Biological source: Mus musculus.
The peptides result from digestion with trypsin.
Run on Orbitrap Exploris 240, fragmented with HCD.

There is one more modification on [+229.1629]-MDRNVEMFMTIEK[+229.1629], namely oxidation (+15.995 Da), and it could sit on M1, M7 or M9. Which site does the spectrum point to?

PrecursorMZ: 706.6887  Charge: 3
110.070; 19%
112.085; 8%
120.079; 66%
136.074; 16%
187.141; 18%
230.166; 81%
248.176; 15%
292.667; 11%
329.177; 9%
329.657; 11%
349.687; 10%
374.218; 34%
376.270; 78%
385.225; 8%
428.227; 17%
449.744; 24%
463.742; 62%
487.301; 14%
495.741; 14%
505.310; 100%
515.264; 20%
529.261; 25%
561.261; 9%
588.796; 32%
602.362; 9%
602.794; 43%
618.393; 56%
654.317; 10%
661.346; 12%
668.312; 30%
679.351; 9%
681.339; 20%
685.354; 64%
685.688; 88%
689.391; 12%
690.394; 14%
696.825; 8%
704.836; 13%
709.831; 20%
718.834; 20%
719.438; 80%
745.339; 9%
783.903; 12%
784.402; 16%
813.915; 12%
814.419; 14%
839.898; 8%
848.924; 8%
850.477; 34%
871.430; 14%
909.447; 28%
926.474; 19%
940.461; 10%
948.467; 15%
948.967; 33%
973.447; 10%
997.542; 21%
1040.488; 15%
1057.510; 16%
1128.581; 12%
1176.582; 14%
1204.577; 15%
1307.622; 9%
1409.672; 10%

On the basis of b6^2 at 495.741, y11^2 at 813.915 and y12^2 at 871.430, the site that fits is M1, not M7. M1 fits b6^2 at 495.741, y5 at 850.477 and y6 at 997.542; the alternative, M9, fails to. The peptide is [+229.1629]-M[+15.9949]DRNVEMFMTIEK[+229.1629], with the modification on M1.

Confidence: almost certain, 99%
Ions assigned:
112.085	R-NH3 immonium
120.079	F immonium
230.166	cleaved tag
376.270	y1
428.227	b2-CH4SO
487.301	y2-H2O
495.741	b6^2
505.310	y2
561.261	b7^2
618.393	y3
685.354	p-CH4SO^3
685.688	p-CH4SO^3 iso1
719.438	y4
745.339	b4-NH3
813.915	y11^2
814.419	y11^2 iso1
850.477	y5
871.430	y12^2
926.474	b6-CH4SO
973.447	b6-NH3
997.542	y6
1057.510	b7-CH4SO
1128.581	y7
1204.577	b8-CH4SO